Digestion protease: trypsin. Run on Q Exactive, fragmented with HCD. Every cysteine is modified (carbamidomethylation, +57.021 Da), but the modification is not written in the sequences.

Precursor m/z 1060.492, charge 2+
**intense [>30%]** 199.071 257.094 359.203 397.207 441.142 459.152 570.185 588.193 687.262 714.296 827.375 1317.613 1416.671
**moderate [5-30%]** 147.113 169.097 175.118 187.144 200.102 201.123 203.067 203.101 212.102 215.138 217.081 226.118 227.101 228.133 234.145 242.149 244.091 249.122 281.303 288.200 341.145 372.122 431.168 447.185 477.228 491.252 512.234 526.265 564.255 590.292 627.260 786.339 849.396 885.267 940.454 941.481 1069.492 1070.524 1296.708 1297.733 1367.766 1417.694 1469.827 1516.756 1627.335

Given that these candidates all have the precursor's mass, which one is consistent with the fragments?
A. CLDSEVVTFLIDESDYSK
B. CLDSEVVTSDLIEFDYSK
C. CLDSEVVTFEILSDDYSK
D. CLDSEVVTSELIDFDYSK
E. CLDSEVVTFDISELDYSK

Answer C: CLDSEVVTFEILSDDYSK. The counts of b and y ions that match are 7 for A, 6 for B, 11 for C, 6 for D and 7 for E.

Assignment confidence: almost certain, 99%
Marked peaks: [(147.11, "y1"), (234.15, "y2"), (397.21, "y3"), (491.25, "internal TFEI"), (512.23, "y4"), (627.26, "y5"), (714.30, "y6"), (827.38, "y7"), (940.45, "y8"), (1069.49, "y9"), (1317.61, "y11"), (1416.67, "y12")]